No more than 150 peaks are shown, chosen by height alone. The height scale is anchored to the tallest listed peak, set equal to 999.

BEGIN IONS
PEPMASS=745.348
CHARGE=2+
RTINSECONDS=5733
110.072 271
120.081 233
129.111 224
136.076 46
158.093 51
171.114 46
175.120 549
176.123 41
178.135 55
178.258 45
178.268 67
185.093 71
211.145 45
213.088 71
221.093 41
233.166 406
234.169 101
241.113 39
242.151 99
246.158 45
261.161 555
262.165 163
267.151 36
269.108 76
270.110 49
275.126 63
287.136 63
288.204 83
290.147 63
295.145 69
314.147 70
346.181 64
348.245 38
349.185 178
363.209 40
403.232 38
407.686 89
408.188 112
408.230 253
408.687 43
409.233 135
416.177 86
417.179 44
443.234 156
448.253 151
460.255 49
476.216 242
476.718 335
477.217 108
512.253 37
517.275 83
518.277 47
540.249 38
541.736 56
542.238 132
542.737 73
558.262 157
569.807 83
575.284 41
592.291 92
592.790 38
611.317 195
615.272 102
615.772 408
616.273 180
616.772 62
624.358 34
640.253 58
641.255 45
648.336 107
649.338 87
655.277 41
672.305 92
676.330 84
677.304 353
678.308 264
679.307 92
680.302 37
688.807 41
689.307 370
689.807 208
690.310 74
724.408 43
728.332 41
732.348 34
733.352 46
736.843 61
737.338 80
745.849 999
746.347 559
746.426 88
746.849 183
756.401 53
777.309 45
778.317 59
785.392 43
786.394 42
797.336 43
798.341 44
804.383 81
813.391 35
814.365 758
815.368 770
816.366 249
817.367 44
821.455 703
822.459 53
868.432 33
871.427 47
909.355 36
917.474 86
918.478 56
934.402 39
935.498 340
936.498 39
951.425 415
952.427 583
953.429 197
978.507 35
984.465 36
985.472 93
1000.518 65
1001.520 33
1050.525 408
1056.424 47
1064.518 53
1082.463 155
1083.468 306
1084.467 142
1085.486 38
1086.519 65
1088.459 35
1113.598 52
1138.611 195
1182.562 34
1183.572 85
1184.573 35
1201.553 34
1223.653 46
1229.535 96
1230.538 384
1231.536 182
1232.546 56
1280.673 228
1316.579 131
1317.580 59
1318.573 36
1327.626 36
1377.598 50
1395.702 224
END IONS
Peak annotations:
mz,ion
110.072,immonium H
120.081,immonium F
158.093,y1-NH3
175.120,y1
176.123,y1 13C
233.166,a2
234.169,a2 13C
261.161,b2
262.165,b2 13C
290.147,y2
403.232,y3
407.686,y6 2+
408.230,b3
409.233,b3 13C
416.177,internal FMH
417.179,internal FMH 13C
476.216,y7 2+
517.275,y4
518.277,y4 13C
541.736,y8 2+
615.272,y9 2+
648.336,a5
649.338,a5 13C
676.330,b5
677.304,y5
678.308,y5 13C
679.307,y5 13C2
688.807,y10 2+
785.392,a6
786.394,a6 13C
797.336,y6-NH3
798.341,y6-NH3 13C
813.391,b6
814.365,y6
815.368,y6 13C
816.366,y6 13C2
817.367,y6 13C3
934.402,y7-NH3
951.425,y7
1082.463,y8
1229.535,y9
Call: IFFMHHC[+57.0215]NIDR (99%)
Chemical formula: C66H96N20O16S2 | Monoisotopic mass: 1488.6755 Da | Explained intensity: 36% | Bonds covered: 10 of 10 | Source protein: Monophenol monooxygenase protein (RHE_PD00076, Q8KIL0) | Measured neutral mass: 1488.681 Da | Termini: one end was not made by the enzyme

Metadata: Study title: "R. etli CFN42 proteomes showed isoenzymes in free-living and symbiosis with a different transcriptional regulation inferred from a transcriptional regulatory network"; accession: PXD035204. The sample is from Rhizobium etli CFN 42. The sample: strain: CFN42; material: bacteroids from root nodules; setting: symbiosis with Phaseolus vulgaris; time: 18 days post-inoculation. The digest was prepared with trypsin. Data were collected with HCD fragmentation on LTQ.